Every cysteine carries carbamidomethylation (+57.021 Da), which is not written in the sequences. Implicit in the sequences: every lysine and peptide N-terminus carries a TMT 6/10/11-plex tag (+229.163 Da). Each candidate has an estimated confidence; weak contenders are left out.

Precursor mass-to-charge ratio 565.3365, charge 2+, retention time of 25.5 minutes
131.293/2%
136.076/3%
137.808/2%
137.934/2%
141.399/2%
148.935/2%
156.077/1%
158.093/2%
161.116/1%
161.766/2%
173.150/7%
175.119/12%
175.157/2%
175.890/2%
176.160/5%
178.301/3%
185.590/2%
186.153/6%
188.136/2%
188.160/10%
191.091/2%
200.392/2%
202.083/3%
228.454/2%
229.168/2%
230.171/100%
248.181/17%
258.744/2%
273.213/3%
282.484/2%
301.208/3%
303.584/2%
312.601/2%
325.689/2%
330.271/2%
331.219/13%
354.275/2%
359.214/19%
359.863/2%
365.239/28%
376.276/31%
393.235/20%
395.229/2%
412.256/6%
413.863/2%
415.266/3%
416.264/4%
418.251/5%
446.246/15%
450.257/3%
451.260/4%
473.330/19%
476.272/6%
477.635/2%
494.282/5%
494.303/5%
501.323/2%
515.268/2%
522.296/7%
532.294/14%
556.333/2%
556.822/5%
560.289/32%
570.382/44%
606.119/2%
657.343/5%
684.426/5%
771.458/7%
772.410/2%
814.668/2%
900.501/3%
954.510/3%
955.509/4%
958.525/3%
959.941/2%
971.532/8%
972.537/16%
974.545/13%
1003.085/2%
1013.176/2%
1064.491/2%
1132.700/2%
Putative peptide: ESGGPPK
Reliability: 0.90
Close rivals: none close
Formula: C44[13C]8H86N10[15N]2O15 | Matched intensity: 54% | Taxon: Mus musculus | Precursor neutral mass: 1128.658 Da | Order taken from the database: none
Explained peaks: 202.083 -> internal SGG; 230.171 -> whole tag; 331.219 -> a1+; 359.214 -> b1+; 376.276 -> y1+; 418.251 -> a2+; 446.246 -> b2+; 473.330 -> y2+; 532.294 -> a4+; 556.333 -> parent-H2O++; 556.822 -> parent-NH3++; 560.289 -> b4+; 570.382 -> y3+; 657.343 -> b5+; 684.426 -> y5+; 771.458 -> y6+

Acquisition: Taxonomy: Mus musculus. The sample: material: spinal cord, Triton X-100 insoluble fraction; extract: 0.5% Triton X-100 insoluble fraction. Protein digestion was performed with trypsin. Measurements were performed with Orbitrap Fusion Lumos as the instrument.